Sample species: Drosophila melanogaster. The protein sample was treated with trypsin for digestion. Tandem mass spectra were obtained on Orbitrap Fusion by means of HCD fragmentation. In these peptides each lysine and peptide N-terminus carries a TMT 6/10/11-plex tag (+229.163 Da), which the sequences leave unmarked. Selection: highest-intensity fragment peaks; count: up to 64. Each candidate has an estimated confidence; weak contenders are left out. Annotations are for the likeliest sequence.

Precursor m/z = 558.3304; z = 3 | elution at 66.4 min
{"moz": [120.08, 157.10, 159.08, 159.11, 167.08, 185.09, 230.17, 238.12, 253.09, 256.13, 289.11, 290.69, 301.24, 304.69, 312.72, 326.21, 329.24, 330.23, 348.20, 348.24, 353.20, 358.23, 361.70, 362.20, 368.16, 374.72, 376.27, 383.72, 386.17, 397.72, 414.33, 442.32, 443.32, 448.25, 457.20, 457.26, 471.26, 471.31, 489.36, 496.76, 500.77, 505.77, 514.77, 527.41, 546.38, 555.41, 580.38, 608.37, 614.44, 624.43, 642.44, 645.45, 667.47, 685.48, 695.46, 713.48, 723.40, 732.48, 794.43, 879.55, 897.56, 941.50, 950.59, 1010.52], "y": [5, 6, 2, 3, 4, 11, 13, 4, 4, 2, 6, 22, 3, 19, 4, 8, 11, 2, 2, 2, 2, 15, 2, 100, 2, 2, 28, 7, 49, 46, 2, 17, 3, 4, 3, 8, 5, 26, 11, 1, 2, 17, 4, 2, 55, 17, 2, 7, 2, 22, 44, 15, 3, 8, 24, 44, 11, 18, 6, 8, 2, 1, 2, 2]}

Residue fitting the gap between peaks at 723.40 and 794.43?
That is a gap of 71.03, so it matches alanine (A) (residue mass 71.04).

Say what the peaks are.
362.20 b4²⁺, 546.38 y3, 397.72 b5²⁺, 376.27 y1, 471.31 b2, 304.69 b3²⁺, 732.48 y5, 505.77 b7-H2O²⁺, 645.45 y4, 358.23 b1, 230.17 intact tag, 723.40 b4, 489.36 y2, 879.55 y6, 608.37 b3, 157.10 int VG, 794.43 b5, 120.08 imm(F), 471.26 b6²⁺, 514.77 b7²⁺, 253.09 int HD, 443.32 a2, 580.38 a3, 950.59 y7, 353.20 b4-H2O²⁺, 330.23 a1, 1010.52 b7-H2O, 941.50 b6

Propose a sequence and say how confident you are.
QLHDAFSVGIK
Conf.: 99%

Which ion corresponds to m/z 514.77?
Ion b7²⁺ is the peak at m/z 514.77: the first 7 residues (QLHDAFS), charge 2+.

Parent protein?
Enhancer of mRNA-decapping protein 4 homolog (Ge-1, Q9VKK1), residues 1106 to 1116.

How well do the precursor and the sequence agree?
Taking 558.3311 as the calculated m/z, the error equals -1.2 ppm.